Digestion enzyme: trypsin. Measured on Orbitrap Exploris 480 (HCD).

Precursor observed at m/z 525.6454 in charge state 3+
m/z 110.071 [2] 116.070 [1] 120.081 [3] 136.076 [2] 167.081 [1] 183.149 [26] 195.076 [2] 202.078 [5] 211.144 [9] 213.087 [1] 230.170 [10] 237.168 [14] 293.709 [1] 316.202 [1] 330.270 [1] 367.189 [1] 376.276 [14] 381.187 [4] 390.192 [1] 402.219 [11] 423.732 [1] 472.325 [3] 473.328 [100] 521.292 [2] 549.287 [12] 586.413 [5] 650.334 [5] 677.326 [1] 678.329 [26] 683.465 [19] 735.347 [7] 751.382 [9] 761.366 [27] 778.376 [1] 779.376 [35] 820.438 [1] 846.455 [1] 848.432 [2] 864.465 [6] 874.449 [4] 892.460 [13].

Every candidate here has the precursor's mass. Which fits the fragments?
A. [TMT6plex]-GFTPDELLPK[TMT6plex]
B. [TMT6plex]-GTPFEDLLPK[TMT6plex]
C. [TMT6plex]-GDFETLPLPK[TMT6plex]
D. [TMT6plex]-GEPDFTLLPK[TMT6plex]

Candidate C, [TMT6plex]-GDFETLPLPK[TMT6plex]. Per candidate, the matched b and y ions number 5 for A, 5 for B, 11 for C and 5 for D.

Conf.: 99%
Assignments: 376.276 (y1); 473.328 (y2); 237.168 (y2^2+); 586.413 (y3); 293.709 (y3^2+); 683.465 (y4); 402.219 (b2); 549.287 (b3); 678.329 (b4); 779.376 (b5); 892.460 (b6); 761.366 (b5-H2O); 874.449 (b6-H2O); 521.292 (a3); 650.334 (a4); 751.382 (a5); 864.465 (a6); 183.149 (int. LP-CO); 211.144 (int. LP); 120.081 (imm F); 230.170 (intact tag)